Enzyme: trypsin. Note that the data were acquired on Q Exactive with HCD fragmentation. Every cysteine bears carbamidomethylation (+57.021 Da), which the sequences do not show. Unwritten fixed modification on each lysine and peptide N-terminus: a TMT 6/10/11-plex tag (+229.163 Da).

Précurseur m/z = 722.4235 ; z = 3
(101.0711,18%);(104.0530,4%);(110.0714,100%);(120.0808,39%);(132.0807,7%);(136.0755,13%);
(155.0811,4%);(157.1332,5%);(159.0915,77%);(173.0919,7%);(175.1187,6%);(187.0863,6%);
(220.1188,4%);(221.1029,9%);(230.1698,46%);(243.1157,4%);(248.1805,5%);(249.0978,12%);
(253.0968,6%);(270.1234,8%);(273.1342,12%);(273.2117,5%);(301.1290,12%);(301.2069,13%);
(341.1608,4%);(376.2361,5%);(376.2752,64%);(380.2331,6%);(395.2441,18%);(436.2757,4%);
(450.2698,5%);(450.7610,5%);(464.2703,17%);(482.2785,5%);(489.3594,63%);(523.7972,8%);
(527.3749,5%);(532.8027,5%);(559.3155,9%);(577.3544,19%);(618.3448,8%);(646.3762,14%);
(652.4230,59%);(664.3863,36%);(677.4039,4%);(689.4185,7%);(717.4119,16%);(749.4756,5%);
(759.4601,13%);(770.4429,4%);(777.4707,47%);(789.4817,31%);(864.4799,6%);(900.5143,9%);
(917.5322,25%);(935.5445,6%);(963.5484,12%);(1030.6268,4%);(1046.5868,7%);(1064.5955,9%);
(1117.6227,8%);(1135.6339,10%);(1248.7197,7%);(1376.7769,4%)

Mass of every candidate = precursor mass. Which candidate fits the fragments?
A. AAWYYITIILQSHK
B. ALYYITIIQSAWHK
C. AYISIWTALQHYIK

Choice C, AYISIWTALQHYIK. Match counts for b and y ions: 2 for A, 4 for B and 17 for C.

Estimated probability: 0.99
Peak annotations: Q immonium 101.0711; H immonium 110.0714; Y immonium 136.0755; int. TA-H2O 155.0811; W immonium 159.0915; int. TA 173.0919; tag ion 230.1698; int. HY-CO 273.1342; a1 273.2117; int. HY 301.1290; b1 301.2069; y1 376.2752; y4++ 395.2441; a2 436.2757; y5-NH3++ 450.7610; b2 464.2703; y2 489.3594; b3 577.3544; b4-H2O 646.3762; y3 652.4230; b4 664.3863; a5 749.4756; b5-H2O 759.4601; b5 777.4707; y4 789.4817; y5-NH3 900.5143; y5 917.5322; b6 963.5484; y6 1030.6268; b7-H2O 1046.5868; b7 1064.5955; b8-H2O 1117.6227; b8 1135.6339; b9 1248.7197; b10 1376.7769